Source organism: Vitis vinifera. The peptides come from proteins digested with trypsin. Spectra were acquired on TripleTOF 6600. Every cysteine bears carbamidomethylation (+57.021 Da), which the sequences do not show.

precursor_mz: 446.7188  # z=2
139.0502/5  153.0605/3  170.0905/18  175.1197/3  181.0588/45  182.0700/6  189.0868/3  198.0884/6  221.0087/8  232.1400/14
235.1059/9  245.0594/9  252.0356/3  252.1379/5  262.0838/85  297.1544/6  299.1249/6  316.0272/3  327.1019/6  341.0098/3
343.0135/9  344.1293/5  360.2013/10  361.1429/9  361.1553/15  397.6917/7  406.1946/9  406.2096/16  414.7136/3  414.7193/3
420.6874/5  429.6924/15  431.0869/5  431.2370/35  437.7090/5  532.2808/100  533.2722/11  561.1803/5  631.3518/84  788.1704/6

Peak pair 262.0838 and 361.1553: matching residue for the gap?
Spacing 99.0715 -> valine (V), residue mass 99.0684.

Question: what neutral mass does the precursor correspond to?
891.423 Da = 2 × (m/z − 1.00728).

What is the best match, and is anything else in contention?
NM[Oxidation]VTAQGR [secure]

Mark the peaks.
y1 175.1197, b2-CH4SO 198.0884, y2 232.1400, b2-NH3 245.0594, b2 262.0838, b3-CH4SO 297.1544, b3-NH3 344.1293, y3 360.2013, b3 361.1553, p-CH4SO++ 414.7193, y4 431.2370, p-H2O++ 437.7090, y5 532.2808, y6 631.3518

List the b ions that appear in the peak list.
b2 and b3.

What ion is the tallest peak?
The ion at m/z 532.2808 is y5, corresponding to the last 5 residues (TAQGR), charge 1+.

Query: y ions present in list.
y1, y2, y3, y4, y5 and y6.